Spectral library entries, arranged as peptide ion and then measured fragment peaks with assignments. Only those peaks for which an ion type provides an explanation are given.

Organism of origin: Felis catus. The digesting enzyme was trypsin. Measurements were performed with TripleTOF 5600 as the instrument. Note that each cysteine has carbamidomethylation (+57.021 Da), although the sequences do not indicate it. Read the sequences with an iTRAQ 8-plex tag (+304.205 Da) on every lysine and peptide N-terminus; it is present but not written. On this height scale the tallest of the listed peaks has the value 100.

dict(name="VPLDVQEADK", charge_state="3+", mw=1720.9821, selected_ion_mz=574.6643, peak_mz=np.array([376.287,404.277,451.326,566.330,637.390,729.451,766.413,828.500,894.473]), intensity=np.array([17,100,30,11,25,25,9,7,5]), annotation=["a1","b1","y1","y2","y3","b4","y4","b5","y5"])
Certainty: secure, 99%

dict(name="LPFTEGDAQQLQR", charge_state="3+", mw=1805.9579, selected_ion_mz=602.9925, peak_mz=np.array([158.093,175.116,200.104,245.130,286.155,288.119,303.181,328.164,346.180,390.299,399.233,416.264,418.294,527.287,544.315,634.423,655.356,662.420,672.384,743.423,745.450,858.456,898.440,915.463,1044.502,1145.568]), intensity=np.array([4,19,4,6,7,3,9,14,3,12,3,9,100,4,8,3,5,8,12,18,4,7,4,20,9,5]), annotation=["y1-NH3","y1","internal-AQ","internal-PF","y2-NH3","internal-TEG","y2","internal-AQQ","internal-PFT","a1","y3-NH3","y3","b1","y4-NH3","y4","a3","y5-NH3","b3","y5","y6","b4-H2O","y7","y8-NH3","y8","y9","y10"])
Certainty: secure, 99%

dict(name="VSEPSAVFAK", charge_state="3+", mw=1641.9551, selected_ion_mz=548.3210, peak_mz=np.array([305.212,404.276,451.325,473.310,491.309,522.342,592.348,602.331,620.352,669.418,786.420,804.443,857.478,875.461]), intensity=np.array([41,80,69,13,27,45,20,13,100,16,27,14,16,39]), annotation=["whole tag","b1","y1","b2-H2O","b2","y2","a3","b3-H2O","b3","y3","b5-H2O","b5","b6-H2O","b6"])
Certainty: secure, 99%

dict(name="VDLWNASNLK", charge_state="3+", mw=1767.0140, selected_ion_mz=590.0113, peak_mz=np.array([159.093,376.288,404.280,451.319,519.310,564.406,632.392,765.488,818.487,932.512]), intensity=np.array([53,8,31,100,96,12,45,12,16,19]), annotation=["imm W","a1","b1","y1","b2","y2","b3","y4","b4","b5"])
Certainty: secure, 99%

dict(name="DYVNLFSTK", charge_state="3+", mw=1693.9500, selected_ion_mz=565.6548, peak_mz=np.array([136.076,214.117,305.208,420.235,451.315,534.353,552.361,555.302,583.300,639.395,654.369,682.367,786.465,796.405,881.502,881.527,909.500]), intensity=np.array([12,4,7,100,27,2,15,29,92,36,12,51,9,96,4,2,8]), annotation=["imm Y","internal-VN","whole tag","b1","y1","y2-H2O","y2","a2","b2","y3","a3","b3","y4","b4","a5","y5-H2O","b5"])
Certainty: secure, 99%